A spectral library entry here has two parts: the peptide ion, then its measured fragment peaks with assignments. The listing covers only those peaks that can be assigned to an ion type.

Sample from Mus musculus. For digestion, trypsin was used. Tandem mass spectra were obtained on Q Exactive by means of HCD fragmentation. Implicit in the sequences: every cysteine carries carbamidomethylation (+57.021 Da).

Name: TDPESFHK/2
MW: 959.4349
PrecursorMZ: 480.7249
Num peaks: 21
70.066 351 P immonium
74.061 132 a1
84.082 173 K-NH3 immonium
88.040 176 D immonium
102.056 67 E immonium
110.072 106 H immonium
120.081 181 F immonium
129.103 267 y1-H2O
130.087 82 y1-NH3
147.113 180 y1
189.088 317 a2
199.108 118 internal-PE-CO
217.082 366 b2
227.104 140 internal-PE
284.172 77 y2
363.683 265 y6-H2O^2
372.688 999 y6^2
518.272 180 y4
598.260 110 internal-PESFH
647.318 130 y5
744.370 329 y6
Assignment confidence: 0.98

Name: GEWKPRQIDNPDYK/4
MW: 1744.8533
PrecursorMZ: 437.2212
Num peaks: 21
129.103 904 y1-H2O
130.087 258 y1-NH3
136.076 236 Y immonium
147.113 404 y1
159.077 470 a2
159.092 999 W immonium
187.072 254 b2
213.087 355 internal-PD
261.632 837 y4^2
310.177 935 y2
315.183 212 internal-WK
425.204 341 y3
441.733 191 b7^2
498.276 114 b8^2
522.257 580 y4
555.790 502 b9^2
604.298 138 b10-NH3^2
610.333 582 internal-PRQID
612.811 268 b10^2
613.309 273 b10^2+i
724.375 341 internal-PRQIDN
Assignment confidence: 0.99

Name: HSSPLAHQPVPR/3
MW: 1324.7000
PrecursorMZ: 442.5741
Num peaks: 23
101.072 89 Q immonium
110.072 999 H immonium
175.120 67 y1
225.099 109 b2
255.146 114 y2-NH3
266.125 62 internal-HQ
272.172 137 y2
365.686 119 b7^2
367.210 64 y6^2
420.713 48 b8-H2O^2
429.715 97 b8^2
436.900 83 precursor-NH3^3
468.294 748 y4
507.798 77 y9^2
522.270 48 b5
565.313 52 a6
575.294 77 b6-H2O
579.327 70 y5-NH3
593.306 195 b6
594.832 46 y11^2
596.352 127 y5
730.366 58 b7
733.412 56 y6
Assignment confidence: 0.99

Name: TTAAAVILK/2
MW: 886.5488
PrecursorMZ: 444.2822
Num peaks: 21
72.082 480 V immonium
74.061 393 a1
84.082 448 K-NH3 immonium
86.097 697 L/I immonium
129.103 334 y1-H2O
130.087 856 y1-NH3
145.097 140 internal-TA-CO
147.113 294 y1
173.092 136 internal-TA
175.108 999 a2
185.093 449 b2-H2O
203.103 624 b2
242.151 87 internal-AAV
256.130 209 b3-H2O
260.197 234 y2
313.188 299 internal-AAAV
355.234 101 internal-AAVI
373.281 182 y3
543.388 160 y5
614.425 308 y6
685.462 548 y7
Assignment confidence: 0.99

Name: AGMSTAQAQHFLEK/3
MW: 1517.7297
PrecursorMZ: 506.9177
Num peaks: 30
129.066 265 b2
129.103 215 y1-H2O
130.087 202 y1-NH3
147.113 319 y1
161.092 106 internal-ST-CO
171.077 189 internal-ST-H2O
189.087 144 internal-ST
191.085 90 internal-MS-CO
200.104 152 internal-AQ
219.080 98 internal-MS
258.145 200 y2-H2O
276.156 234 y2
389.241 138 y3
491.759 138 y8-H2O^2
492.255 304 y8-NH3^2
500.766 143 y8^2
536.289 503 y9^2
577.803 90 y10-H2O^2
586.808 413 y10^2
621.321 149 y11-H2O^2
630.324 999 y11^2
673.368 290 y5
695.844 194 y12^2
724.352 337 y13^2
784.395 91 y6-NH3
801.428 195 y6
872.464 581 y7
983.499 136 y8-NH3
1000.522 212 y8
1071.559 250 y9
Assignment confidence: 0.99